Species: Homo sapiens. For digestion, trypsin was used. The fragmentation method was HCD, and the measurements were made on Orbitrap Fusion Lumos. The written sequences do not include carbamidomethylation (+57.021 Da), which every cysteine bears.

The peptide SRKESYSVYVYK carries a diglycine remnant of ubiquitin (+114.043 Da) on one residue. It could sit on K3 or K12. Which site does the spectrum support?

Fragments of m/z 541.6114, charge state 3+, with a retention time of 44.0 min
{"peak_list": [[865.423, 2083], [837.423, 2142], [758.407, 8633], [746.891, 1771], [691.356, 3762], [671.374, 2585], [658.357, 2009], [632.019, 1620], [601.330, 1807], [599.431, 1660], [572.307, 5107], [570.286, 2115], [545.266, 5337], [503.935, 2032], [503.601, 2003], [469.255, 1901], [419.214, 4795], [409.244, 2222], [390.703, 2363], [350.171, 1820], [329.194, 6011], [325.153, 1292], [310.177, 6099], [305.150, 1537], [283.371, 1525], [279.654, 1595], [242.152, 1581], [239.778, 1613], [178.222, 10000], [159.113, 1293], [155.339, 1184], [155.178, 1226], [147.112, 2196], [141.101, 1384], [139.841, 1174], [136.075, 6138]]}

Ion evidence (y2 at 310.177, y4 at 572.307 and y6 at 758.407) fits K3, not K12. Site assignment: K3 (SRK(gg)ESYSVYVYK).

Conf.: 99%
Interpreted peaks: Y immonium = 136.075, y1 = 147.112, y2 = 310.177, int(YSV) = 350.171, y3 = 409.244, b3-NH3 = 469.255, y4 = 572.307, y5 = 671.374, y6 = 758.407, a6 = 837.423, b6 = 865.423